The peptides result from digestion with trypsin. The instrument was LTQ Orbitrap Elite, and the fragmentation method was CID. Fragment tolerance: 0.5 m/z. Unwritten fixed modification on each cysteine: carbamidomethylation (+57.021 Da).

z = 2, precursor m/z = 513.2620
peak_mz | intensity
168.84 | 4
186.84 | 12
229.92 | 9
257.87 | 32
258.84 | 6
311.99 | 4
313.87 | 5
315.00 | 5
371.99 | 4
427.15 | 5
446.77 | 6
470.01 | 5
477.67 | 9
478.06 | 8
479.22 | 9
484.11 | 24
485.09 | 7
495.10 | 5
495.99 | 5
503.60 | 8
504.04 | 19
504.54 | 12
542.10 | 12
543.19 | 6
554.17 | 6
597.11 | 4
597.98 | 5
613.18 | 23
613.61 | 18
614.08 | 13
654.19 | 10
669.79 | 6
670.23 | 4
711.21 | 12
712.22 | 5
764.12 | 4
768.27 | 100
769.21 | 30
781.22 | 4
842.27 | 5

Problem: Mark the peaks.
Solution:
ion	m/z
y3	313.87
y4	427.15
y5	484.11
y6	597.11
y7	654.19
y8	711.21
y9	768.27
y10 2+	477.67
b2	257.87
b3	315.00
b4	371.99
b6	542.10
b8	712.22
a2	229.92
a10	842.27
precursor-H2O 2+	504.04
y5 M+1	485.09
y9 M+1	769.21

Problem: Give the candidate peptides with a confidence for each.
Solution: {"AWGGGLGLASH": "99%"}

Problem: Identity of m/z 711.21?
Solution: The peak at m/z 711.21 is assigned to y8, which represents the last 8 residues (GGLGLASH), charge 1+.